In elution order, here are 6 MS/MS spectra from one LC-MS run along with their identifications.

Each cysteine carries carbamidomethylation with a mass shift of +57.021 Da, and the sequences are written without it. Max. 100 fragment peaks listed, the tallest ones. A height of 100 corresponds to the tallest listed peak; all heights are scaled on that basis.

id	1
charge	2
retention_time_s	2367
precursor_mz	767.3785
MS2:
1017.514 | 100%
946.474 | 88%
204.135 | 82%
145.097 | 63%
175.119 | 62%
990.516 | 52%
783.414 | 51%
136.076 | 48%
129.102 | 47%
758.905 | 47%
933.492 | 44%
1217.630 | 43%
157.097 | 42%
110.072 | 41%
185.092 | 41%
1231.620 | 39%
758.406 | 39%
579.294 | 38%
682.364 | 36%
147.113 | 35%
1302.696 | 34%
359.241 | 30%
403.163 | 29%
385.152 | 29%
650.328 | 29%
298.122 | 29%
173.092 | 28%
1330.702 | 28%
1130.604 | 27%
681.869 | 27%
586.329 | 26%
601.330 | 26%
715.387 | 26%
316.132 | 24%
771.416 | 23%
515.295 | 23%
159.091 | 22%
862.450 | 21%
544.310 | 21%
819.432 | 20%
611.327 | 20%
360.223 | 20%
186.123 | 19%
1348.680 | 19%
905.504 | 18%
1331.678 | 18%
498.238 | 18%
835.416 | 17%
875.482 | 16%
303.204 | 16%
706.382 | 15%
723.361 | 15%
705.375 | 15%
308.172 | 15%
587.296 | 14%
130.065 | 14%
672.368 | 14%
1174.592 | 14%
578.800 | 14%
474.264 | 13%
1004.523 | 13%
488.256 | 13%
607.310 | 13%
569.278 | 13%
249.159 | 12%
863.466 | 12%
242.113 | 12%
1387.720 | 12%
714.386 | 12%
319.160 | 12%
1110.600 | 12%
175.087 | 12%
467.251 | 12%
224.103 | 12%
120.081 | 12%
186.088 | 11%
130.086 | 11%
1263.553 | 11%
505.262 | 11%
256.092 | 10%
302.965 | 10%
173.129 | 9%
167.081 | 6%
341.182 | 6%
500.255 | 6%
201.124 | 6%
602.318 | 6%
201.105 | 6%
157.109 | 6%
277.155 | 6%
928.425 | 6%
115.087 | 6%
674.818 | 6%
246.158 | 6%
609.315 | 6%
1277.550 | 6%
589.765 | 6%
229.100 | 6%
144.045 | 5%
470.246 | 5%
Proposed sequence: SPMSLAYTAHDLAR at M+1
Estimated probability: 0.99
Runners-up: none in contention
Calculated monoisotopic mass: 1531.7453 Da; Cleavages seen: 13 of 13; Precursor neutral mass: 1532.742 Da (M+1 peak)
Peak annotations: 1017.514 (y9); 946.474 (y8); 175.119 (y1); 783.414 (y7); 136.076 (immonium Y); 1217.630 (y11); 157.097 (a2); 110.072 (immonium H); 185.092 (b2); 682.364 (y6); 359.241 (y3); 403.163 (b4); 385.152 (b4-H2O); 298.122 (b3-H2O); 1130.604 (y10); 316.132 (b3); 611.327 (y5); 1348.680 (y12); 498.238 (b5-H2O); 723.361 (y13^2+); 587.296 (b6); 474.264 (y4); 569.278 (b6-H2O); 167.081 (b2-H2O); 500.255 (y9-H2O^2+); 157.109 (y1-H2O); 246.158 (y2); 609.315 (y11^2+)

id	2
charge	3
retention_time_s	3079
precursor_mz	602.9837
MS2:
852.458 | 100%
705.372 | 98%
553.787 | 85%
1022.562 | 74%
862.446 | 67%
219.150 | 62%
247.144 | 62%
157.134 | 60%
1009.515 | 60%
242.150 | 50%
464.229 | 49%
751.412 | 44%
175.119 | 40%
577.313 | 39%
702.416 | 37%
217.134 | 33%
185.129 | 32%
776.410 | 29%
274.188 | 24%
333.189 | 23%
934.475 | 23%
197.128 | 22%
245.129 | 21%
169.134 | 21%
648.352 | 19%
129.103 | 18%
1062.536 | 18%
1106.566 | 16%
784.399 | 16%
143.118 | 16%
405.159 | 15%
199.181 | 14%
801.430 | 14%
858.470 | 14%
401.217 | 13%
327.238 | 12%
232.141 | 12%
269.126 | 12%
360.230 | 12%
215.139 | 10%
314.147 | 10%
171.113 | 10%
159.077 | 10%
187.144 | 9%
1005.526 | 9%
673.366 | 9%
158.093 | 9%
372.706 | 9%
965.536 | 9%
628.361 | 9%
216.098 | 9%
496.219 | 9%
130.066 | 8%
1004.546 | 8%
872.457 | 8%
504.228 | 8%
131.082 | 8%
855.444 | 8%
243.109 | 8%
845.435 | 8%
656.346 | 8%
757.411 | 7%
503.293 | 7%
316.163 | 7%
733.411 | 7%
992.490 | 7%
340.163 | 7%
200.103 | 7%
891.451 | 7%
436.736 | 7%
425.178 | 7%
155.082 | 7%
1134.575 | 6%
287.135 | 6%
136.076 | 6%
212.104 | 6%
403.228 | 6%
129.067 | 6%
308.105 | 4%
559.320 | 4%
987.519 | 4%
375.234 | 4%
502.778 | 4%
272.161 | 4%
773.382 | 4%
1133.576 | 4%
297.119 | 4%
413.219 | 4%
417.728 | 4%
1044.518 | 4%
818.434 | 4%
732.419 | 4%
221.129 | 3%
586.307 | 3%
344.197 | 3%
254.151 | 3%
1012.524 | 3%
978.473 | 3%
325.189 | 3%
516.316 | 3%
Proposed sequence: VFLAGNAAGAASAGALMTGR at M+1
Estimated probability: 0.99
Runners-up: none in contention
Calculated monoisotopic mass: 1804.9254 Da; Cleavages seen: 14 of 19; Precursor neutral mass: 1805.929 Da (M+1 peak)
Peak annotations: 705.372 (y7); 219.150 (a2); 247.144 (b2); 242.150 (int(LAG)); 464.229 (y4); 175.119 (y1); 577.313 (y5); 776.410 (y8); 333.189 (y3); 934.475 (y10); 648.352 (y6); 1062.536 (y12); 784.399 (b9-NH3); 801.430 (b9); 232.141 (y2); 360.230 (b3); 314.147 (int(AGNA)); 673.366 (b7); 158.093 (y1-NH3); 216.098 (int(SAG)); 872.457 (b10); 855.444 (b10-NH3); 243.109 (int(AGN)); 845.435 (y9-H2O); 656.346 (b7-NH3); 316.163 (y3-NH3); 200.103 (int(AAG)); 1134.575 (y13 isotope); 287.135 (int(GAAS)); 1133.576 (y13); 1044.518 (y12-H2O); 1012.524 (b12-H2O)

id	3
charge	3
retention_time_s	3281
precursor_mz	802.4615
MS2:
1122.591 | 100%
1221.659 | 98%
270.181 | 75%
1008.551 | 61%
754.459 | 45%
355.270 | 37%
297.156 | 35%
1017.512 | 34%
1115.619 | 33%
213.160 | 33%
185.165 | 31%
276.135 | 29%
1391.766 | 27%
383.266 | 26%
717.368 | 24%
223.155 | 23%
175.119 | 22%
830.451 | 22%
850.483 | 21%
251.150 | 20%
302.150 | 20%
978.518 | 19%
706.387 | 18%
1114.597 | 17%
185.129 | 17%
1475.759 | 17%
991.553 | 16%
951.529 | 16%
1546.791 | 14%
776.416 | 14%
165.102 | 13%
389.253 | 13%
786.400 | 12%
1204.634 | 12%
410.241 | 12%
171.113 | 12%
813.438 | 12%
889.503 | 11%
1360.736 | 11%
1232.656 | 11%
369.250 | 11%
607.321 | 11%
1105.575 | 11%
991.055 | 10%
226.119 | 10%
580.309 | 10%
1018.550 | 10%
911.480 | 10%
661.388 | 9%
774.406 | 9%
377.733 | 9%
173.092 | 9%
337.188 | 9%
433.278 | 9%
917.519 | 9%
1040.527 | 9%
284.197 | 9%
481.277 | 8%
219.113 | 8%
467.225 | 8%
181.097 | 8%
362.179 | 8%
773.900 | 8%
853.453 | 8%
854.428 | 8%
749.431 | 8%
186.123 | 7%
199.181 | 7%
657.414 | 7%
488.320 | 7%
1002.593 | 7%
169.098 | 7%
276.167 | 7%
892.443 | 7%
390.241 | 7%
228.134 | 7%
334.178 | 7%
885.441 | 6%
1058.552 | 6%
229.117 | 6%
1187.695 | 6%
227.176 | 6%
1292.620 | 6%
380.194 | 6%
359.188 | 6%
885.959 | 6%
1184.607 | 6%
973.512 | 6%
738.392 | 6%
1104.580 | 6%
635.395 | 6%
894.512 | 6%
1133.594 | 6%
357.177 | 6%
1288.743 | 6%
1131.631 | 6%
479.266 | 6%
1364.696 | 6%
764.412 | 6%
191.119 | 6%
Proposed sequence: AILPAGHPVLFATPTYPGALAVAR at M+2
Estimated probability: 0.90
Runners-up: none in contention
Calculated monoisotopic mass: 2402.3474 Da; Cleavages seen: 6 of 23; Precursor neutral mass: 2404.363 Da (M+2 peak)
Peak annotations: 754.459 (y8); 1115.619 (y11); 175.119 (y1); 185.129 (b2); 377.733 (y8^2+); 917.519 (y9); 1187.695 (b12); 1288.743 (b13)

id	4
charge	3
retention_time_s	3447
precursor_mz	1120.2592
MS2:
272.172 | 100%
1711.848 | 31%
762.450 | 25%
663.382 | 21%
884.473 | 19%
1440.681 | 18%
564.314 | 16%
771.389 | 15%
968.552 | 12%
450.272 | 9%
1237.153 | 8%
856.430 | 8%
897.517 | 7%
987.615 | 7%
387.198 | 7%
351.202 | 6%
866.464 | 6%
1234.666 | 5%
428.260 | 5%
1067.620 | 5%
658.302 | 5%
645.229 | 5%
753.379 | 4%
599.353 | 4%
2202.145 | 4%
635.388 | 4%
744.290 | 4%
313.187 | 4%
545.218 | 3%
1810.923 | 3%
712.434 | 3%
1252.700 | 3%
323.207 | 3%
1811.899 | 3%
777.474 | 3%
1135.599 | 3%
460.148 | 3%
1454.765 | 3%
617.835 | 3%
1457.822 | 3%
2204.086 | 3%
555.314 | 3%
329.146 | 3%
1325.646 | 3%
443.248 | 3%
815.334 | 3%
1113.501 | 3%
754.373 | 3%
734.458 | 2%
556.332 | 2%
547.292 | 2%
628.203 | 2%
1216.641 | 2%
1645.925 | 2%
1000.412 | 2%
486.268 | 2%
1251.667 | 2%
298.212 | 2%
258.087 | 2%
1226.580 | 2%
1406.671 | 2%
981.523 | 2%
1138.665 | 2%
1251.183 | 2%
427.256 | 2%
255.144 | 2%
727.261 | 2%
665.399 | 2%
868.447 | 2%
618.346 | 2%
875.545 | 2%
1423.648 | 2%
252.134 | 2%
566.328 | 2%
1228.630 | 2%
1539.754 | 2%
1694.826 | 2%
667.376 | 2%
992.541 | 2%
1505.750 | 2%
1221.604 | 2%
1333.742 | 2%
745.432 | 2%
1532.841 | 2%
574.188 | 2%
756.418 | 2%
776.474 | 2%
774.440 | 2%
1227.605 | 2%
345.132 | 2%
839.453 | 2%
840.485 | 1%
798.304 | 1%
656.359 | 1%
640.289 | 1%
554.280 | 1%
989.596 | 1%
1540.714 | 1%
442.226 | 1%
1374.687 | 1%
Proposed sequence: LIAEQTDIPPGVVNVVPCSDNAVAGQLLVDPR at M+2
Estimated probability: 0.99
Runners-up: none in contention
Calculated monoisotopic mass: 3355.7446 Da; Cleavages seen: 24 of 31; Precursor neutral mass: 3357.756 Da (M+2 peak)
Peak annotations: 272.172 (y2); 1711.848 (y16); 884.473 (b8); 564.314 (int(PPGVVN)); 771.389 (b7); 968.552 (y9); 450.272 (int(PPGVV)); 1237.153 (y24^2+); 856.430 (y16^2+); 897.517 (y8); 387.198 (y3); 351.202 (int(PPGV)); 866.464 (b8-H2O); 1234.666 (b12); 1067.620 (y10); 645.229 (int(PCSDNA)); 753.379 (b7-H2O); 599.353 (y5); 313.187 (int(VVN)); 1810.923 (y17); 712.434 (y6); 1252.700 (y12); 1135.599 (b11); 460.148 (int(PCSD)); 1454.765 (y14); 555.314 (b5); 329.146 (int(AEQ)); 1645.925 (b16); 486.268 (y4); 298.212 (b3); 981.523 (b9); 1138.665 (y11); 427.256 (b4); 255.144 (y2-NH3); 618.346 (y12-NH3^2+); 252.134 (int(PPG)); 566.328 (int(PGVVNV)); 1228.630 (y24-NH3^2+); 1694.826 (y16-NH3); 1333.742 (b13); 574.188 (int(PCSDN)); 840.485 (y7); 656.359 (b6); 442.226 (int(IAEQ))

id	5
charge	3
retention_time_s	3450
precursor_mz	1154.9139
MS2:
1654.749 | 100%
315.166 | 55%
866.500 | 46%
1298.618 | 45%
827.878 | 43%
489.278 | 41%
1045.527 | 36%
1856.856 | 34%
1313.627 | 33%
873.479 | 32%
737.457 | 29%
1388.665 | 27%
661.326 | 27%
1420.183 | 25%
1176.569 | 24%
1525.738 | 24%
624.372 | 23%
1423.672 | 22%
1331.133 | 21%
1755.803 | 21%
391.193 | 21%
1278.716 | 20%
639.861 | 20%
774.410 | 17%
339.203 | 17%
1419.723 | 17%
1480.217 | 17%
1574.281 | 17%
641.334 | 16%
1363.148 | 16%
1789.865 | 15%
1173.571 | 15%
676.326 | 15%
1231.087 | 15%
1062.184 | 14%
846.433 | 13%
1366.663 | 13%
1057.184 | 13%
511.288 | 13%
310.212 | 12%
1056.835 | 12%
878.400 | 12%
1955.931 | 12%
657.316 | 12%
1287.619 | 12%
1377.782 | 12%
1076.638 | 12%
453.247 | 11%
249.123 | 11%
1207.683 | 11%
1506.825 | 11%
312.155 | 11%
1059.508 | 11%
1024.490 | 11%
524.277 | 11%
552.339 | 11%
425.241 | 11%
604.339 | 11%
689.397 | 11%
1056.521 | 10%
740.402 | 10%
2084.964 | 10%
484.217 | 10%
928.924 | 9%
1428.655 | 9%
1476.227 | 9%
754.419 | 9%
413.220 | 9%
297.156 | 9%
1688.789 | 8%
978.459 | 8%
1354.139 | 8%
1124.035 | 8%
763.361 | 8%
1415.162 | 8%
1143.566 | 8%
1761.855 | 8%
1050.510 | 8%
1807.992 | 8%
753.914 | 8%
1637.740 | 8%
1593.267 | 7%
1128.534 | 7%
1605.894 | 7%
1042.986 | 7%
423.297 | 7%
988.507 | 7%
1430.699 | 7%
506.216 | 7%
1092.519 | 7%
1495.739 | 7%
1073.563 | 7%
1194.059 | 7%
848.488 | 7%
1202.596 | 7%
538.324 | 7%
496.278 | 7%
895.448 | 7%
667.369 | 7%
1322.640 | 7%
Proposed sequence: KADPVLLEPLMAVEVTTPEDHMGDVIGDLNSR at M+1
Estimated probability: 0.99
Runners-up: none in contention
Calculated monoisotopic mass: 3460.7218 Da; Cleavages seen: 22 of 31; Precursor neutral mass: 3461.720 Da (M+1 peak)
Peak annotations: 1654.749 (y15); 315.166 (b3); 866.500 (b8); 1298.618 (y24^2+); 827.878 (y15^2+); 489.278 (y4); 1045.527 (y10); 1856.856 (y17); 1313.627 (y12); 873.479 (y8); 737.457 (b7); 661.326 (y6); 1176.569 (y11); 624.372 (b6); 1755.803 (y16); 1278.716 (b12); 639.861 (b12^2+); 774.410 (y7); 1574.281 (y29^2+); 641.334 (int(PLMAVE)); 1363.148 (y25^2+); 511.288 (b5); 310.212 (int(PVL)); 878.400 (y16^2+); 1955.931 (y18); 657.316 (y12^2+); 1377.782 (b13); 1076.638 (b10); 1207.683 (b11); 1506.825 (b14); 312.155 (int(DPV)); 552.339 (int(PVLLE)); 425.241 (b8-NH3^2+); 604.339 (b11^2+); 689.397 (b13^2+); 2084.964 (y19); 928.924 (y17^2+); 1428.655 (y13); 1476.227 (y27^2+); 754.419 (b14^2+ isotope); 413.220 (int(PLMA)); 297.156 (b3-H2O); 978.459 (y18^2+); 1354.139 (y25-H2O^2+); 1807.992 (b17); 753.914 (b14^2+); 1637.740 (y15-NH3); 1605.894 (b15); 1042.986 (y19^2+); 423.297 (int(PVLL)); 988.507 (y9); 1092.519 (y20^2+); 848.488 (b8-H2O)

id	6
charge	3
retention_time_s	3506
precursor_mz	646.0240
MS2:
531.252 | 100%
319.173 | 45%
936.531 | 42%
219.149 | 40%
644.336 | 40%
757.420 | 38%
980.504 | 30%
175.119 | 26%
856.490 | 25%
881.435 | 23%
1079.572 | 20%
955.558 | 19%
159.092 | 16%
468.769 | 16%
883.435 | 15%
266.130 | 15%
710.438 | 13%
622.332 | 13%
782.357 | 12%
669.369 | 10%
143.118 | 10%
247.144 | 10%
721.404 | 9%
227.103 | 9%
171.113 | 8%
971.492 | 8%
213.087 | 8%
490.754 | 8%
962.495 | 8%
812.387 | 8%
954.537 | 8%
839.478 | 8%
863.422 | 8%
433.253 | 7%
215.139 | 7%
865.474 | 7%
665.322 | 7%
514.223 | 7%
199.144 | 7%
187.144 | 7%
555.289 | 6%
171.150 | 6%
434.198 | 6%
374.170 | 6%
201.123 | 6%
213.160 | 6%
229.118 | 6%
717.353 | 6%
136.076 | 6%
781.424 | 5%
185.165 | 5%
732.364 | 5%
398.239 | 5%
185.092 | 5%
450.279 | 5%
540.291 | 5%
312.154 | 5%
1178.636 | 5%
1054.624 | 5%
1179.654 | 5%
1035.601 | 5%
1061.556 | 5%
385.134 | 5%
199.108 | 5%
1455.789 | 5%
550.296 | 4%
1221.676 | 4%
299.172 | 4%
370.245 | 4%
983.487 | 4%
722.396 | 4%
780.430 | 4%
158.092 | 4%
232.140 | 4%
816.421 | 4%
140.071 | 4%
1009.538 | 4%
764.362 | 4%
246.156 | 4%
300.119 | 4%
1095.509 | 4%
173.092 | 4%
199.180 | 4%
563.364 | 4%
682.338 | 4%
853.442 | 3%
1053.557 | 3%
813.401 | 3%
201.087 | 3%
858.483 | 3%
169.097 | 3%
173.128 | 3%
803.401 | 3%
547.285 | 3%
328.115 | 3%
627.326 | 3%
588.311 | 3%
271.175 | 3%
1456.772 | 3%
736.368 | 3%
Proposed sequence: VAGGLGPDDVVVVLLPDSGR at M+1
Estimated probability: 0.99
Runners-up: none in contention
Calculated monoisotopic mass: 1934.0473 Da; Cleavages seen: 12 of 19; Precursor neutral mass: 1935.050 Da (M+1 peak)
Peak annotations: 531.252 (y5); 319.173 (y3); 644.336 (y6); 757.420 (y7); 980.504 (b11); 175.119 (y1); 856.490 (y8); 881.435 (b10); 1079.572 (b12); 955.558 (y9); 266.130 (y5^2+); 143.118 (a2); 171.113 (b2); 213.087 (int(PD)); 962.495 (b11-H2O); 863.422 (b10-H2O); 514.223 (y5-NH3); 199.144 (int(VV)); 171.150 (int(VV-CO)); 434.198 (y4); 213.160 (int(VL)); 185.165 (int(VL-CO)); 398.239 (b5); 185.092 (int(PD-CO)); 1178.636 (b13); 1054.624 (y10); 1061.556 (b12-H2O); 385.134 (int(GPDD)); 299.172 (int(AGGL)); 370.245 (a5); 158.092 (y1-NH3); 232.140 (y2); 764.362 (b9-H2O); 300.119 (int(PDS)); 853.442 (a10); 328.115 (int(PDD))

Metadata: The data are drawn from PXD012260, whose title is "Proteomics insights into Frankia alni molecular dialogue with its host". Species sampled: Frankia alni ACN14a. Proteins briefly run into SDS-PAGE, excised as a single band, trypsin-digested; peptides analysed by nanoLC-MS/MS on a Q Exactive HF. Conditions of this sample: strain: ACN14a. Cleaved with trypsin.